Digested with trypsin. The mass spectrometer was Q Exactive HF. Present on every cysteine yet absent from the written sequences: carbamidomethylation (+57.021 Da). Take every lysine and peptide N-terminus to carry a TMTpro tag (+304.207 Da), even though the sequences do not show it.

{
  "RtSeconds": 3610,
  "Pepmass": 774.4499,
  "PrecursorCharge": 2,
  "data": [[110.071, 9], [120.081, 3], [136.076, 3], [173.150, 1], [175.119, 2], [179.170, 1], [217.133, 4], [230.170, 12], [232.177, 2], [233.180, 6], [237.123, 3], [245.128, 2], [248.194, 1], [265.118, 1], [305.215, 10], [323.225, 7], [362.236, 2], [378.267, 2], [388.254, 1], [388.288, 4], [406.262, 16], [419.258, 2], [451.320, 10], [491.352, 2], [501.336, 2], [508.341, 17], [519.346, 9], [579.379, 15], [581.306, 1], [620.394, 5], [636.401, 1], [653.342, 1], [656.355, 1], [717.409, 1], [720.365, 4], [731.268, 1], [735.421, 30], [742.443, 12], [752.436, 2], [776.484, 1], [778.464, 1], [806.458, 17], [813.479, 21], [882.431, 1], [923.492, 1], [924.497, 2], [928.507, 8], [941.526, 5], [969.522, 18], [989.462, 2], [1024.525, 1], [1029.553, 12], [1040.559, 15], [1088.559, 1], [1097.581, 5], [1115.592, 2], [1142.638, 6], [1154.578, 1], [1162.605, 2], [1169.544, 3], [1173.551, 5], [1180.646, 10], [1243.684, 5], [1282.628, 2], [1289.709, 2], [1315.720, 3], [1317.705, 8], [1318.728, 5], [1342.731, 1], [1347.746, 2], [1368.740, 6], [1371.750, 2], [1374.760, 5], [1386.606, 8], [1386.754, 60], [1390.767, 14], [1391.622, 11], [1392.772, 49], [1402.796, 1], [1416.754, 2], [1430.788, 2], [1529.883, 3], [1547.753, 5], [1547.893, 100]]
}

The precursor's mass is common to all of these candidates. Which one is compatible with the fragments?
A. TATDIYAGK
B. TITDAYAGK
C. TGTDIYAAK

Option B. Matched b and y ions per candidate: 10 for A, 16 for B and 4 for C.

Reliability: 99%
Ions assigned:
  136.076 immonium Y
  305.215 whole tag
  378.267 a1
  406.262 b1
  451.320 y1
  491.352 a2
  501.336 b2-H2O
  508.341 y2
  519.346 b2
  579.379 y3
  620.394 b3
  717.409 b4-H2O
  735.421 b4
  742.443 y4
  778.464 a5
  806.458 b5
  813.479 y5
  928.507 y6
  941.526 a6
  969.522 b6
  1029.553 y7
  1040.559 b7
  1097.581 b8
  1142.638 y8
  1547.893 precursor